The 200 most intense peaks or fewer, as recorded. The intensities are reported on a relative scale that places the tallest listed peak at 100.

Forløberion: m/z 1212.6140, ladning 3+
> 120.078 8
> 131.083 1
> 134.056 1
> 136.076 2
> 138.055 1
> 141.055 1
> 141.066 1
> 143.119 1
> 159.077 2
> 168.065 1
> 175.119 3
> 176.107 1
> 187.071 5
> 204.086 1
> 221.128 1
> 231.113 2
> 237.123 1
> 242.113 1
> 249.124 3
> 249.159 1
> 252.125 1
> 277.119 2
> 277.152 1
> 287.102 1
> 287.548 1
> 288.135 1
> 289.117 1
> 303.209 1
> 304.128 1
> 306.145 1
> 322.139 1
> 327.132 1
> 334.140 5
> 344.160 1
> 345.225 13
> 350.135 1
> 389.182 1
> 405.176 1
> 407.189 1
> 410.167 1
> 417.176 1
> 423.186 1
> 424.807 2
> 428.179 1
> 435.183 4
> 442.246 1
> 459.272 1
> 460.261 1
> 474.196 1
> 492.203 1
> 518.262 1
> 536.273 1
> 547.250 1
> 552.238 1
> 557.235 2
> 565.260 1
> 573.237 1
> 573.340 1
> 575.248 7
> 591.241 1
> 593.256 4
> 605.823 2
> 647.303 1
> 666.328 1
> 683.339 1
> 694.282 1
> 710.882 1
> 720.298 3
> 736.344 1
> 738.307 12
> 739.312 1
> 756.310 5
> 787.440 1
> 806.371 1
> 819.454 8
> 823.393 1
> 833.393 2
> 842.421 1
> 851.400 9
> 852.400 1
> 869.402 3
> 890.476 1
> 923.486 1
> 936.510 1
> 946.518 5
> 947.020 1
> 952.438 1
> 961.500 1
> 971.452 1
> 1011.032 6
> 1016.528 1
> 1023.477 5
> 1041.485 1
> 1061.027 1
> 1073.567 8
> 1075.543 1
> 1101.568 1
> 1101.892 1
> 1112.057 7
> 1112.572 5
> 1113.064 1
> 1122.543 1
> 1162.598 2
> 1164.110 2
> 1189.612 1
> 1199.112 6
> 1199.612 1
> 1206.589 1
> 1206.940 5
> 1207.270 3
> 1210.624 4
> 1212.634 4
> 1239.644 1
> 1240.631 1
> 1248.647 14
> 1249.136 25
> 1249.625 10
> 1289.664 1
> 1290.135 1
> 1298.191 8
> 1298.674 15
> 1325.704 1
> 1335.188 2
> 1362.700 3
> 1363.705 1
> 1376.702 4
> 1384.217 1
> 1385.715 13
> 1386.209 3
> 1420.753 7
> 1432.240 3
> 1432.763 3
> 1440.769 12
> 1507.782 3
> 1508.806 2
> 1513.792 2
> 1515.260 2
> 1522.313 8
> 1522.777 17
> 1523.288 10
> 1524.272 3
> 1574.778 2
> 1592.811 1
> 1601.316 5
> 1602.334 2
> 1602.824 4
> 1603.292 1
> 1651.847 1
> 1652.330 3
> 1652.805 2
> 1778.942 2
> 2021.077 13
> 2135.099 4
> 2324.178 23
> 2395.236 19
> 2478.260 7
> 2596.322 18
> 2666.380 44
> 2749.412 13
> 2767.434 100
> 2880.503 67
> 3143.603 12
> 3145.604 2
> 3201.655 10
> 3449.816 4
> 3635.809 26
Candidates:
1) GEFTGTYITAVTATSNEIKESPLH(cam)GTQNTINKR (0.20)
2) GEFTGTYITAVTATSNEIKESPLHGTQNTINK(cam)R (0.10)
Positional isomers that this scan does not fully resolve.
Precursor neutral mass: 3634.820 Da
Peak assignments for the first candidate:
mz,ion
120.08,immonium F
136.08,immonium Y
159.08,a(2)
175.12,y(1)
187.07,b(2)
221.13,internal-FT-28
231.11,internal-FT-18
249.12,internal-FT
277.12,internal-EF
303.21,y(2)
304.13,internal-GTY-18
306.15,a(3)
322.14,internal-GTY
334.14,b(3)
407.19,a(4)
417.18,b(4)-18
423.19,internal-TGTY
435.18,b(4)
474.20,b(5)-18
492.20,b(5)
565.26,a(6)
575.25,b(6)-18
593.26,b(6)
738.31,b(7)-18
739.31,b(7)-18+i
756.31,b(7)
851.40,b(8)-18
852.40,b(8)-18+i
869.40,b(8)
890.48,y(15)^2
952.44,b(9)-18
1023.48,b(10)-18
1041.49,b(10)
1101.57,y(30)^3
1101.89,y(30)^3+i
1112.06,y(19)^2
1122.54,b(11)-18
1162.60,y(20)^2
1189.61,y(21)-17^2
1206.59,prec-18^3
1206.94,prec-17^3
1207.27,prec-17^3+i
1239.64,y(22)-18^2
1248.65,y(22)^2
1289.66,y(23)-17^2
1298.19,y(23)^2
1384.22,y(25)^2
1432.24,y(26)-17^2
1440.77,y(26)^2
1513.79,y(27)-17^2
1522.31,y(27)^2
1592.81,y(29)-17^2
1601.32,y(29)^2
1651.85,y(14)
2324.18,y(20)
2395.24,y(21)
2478.26,y(22)-18
2666.38,y(24)
2749.41,y(25)-18
2767.43,y(25)
2880.50,y(26)
3201.66,y(29)
3449.82,y(31)
3635.81,prec

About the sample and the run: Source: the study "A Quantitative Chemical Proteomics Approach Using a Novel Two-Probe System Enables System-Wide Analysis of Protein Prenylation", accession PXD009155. The study's record names Homo sapiens and Mus musculus. Proteolysis was carried out with trypsin. The spectra were recorded on Q Exactive.